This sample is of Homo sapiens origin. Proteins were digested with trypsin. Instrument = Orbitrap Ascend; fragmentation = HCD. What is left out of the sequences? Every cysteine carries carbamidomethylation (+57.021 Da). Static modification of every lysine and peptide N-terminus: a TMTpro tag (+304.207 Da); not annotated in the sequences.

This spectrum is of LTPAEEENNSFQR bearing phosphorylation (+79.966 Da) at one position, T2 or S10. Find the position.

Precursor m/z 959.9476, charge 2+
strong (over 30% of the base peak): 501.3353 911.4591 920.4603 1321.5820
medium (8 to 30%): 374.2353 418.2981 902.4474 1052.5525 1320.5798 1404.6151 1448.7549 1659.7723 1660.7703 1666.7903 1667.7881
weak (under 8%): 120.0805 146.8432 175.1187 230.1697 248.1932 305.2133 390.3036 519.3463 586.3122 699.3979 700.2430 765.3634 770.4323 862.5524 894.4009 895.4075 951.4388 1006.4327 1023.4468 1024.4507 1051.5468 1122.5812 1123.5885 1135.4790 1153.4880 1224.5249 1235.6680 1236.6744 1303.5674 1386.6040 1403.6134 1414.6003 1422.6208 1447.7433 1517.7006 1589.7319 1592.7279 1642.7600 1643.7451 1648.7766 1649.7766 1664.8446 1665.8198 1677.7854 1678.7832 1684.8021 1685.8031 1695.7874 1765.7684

When tested against y6 at 765.3634, y8 at 1023.4468 and y11 at 1320.5798, the placement at T2 holds and the placement at S10 does not. LT(+79.97)PAEEENNSFQR, with T2 as the site.

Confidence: high, 99%
Interpreted peaks: 120.0805 immonium F, 175.1187 y1, 305.2133 cleaved tag, 390.3036 a1, 418.2981 b1, 501.3353 b2-98, 765.3634 y6, 894.4009 y7, 951.4388 parent-17^2+, 1023.4468 y8, 1320.5798 y11, 1403.6134 y12-98